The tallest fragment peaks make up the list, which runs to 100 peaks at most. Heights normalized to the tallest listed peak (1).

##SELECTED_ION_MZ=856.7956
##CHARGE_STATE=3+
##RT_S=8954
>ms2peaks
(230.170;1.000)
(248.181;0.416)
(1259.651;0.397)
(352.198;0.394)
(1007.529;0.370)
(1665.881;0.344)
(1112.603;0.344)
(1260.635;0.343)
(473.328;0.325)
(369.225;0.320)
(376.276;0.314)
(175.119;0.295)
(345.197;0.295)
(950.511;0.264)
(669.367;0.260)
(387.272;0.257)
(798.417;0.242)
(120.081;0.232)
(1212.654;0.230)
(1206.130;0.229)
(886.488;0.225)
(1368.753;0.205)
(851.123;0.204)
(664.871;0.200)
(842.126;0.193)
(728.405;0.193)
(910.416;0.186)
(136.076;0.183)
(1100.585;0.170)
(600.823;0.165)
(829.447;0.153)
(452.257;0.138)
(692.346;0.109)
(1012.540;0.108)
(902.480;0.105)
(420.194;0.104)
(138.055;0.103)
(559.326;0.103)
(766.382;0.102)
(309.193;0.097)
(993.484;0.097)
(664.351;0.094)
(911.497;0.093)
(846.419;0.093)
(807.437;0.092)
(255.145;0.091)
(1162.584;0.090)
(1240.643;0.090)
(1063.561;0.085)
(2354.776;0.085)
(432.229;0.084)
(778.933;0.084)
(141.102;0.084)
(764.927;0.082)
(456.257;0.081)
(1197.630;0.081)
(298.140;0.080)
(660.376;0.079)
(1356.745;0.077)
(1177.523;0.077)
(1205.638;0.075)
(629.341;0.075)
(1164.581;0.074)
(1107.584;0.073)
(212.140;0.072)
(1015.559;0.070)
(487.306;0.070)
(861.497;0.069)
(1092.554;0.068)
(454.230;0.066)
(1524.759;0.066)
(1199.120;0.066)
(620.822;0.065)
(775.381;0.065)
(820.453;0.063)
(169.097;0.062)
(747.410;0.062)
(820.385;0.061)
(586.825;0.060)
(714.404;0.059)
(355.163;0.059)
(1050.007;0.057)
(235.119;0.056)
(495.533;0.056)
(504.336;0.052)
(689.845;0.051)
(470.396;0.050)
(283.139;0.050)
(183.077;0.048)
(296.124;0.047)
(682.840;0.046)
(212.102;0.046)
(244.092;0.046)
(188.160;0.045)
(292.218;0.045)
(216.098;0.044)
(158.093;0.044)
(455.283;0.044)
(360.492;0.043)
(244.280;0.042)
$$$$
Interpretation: [TMT6plex]-DTLTSRPAQ[Deamidated]GVVTTLENVSPPR (fairly high, 95%)
Modifications: a TMT 6/10/11-plex tag on the N-terminus and deamidation on Q9 | Precursor mass error: -4.2 ppm | Intensity explained: 54% | Backbone bonds with an ion: 17 of 21 | Protein match: Fibronectin (FN1, P02751) | Protein's organism: Homo sapiens | Neutral mass: 2567.365 Da
Identified fragments: y1 +R (175.119), y3 +PP (369.225), y4 +S (456.257), y6 +NV (669.367), y7 +E (798.417), y8 +L (911.497), y9 +T (1012.540), y11 +VT (1212.654), y13 +GV (1368.753), y16 +PAQ[Deamidated] (1665.881), y21²⁺ (1112.603), b1 +[TMT6plex]-D (345.197), b3 +TL (559.326), b4 +T (660.376), b5 +S (747.410), b6²⁺ +R (452.257), b9²⁺ +PAQ[Deamidated] (600.823), b10²⁺ +G (629.341), b11 +V (1356.745), b12²⁺ +V (728.405), b13²⁺ +T (778.933), b14²⁺ +T (829.447), b16²⁺ +LE (950.511), b17²⁺ +N (1007.529), b19²⁺ +VS (1100.585), b21²⁺ +PP (1197.630), y1-NH3 (158.093), y2-NH3 (255.145), y3-NH3 (352.198), y17-H2O²⁺ (902.480), b6-NH3 (886.488), b10-NH3 (1240.643), b10-NH3²⁺ (620.822), b14-H2O²⁺ (820.453), prec-NH3³⁺ (851.123), PA-CO internal (141.102), PA internal (169.097), EN-CO internal (216.098), EN internal (244.092), PAQ[Deamidated] internal (298.140), PAQ[Deamidated]G internal (355.163), PAQ[Deamidated]GV internal (454.230), cleaved tag (230.170)

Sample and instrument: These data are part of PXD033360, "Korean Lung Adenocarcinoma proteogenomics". Source species: Homo sapiens. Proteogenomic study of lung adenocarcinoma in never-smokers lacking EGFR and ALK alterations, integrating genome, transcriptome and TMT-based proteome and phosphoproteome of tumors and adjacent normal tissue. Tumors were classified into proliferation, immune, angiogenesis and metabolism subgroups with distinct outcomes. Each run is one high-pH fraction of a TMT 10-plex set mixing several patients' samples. Recorded for this sample: material: lung tissue; clinical group: never-smoker lung adenocarcinoma without EGFR or ALK alteration; extract: tryptic peptides, high-pH reversed-phase fraction, global proteome; fraction: 8. Digestion of the proteins employed trypsin. Precursors were fragmented using HCD; instrument: Q Exactive.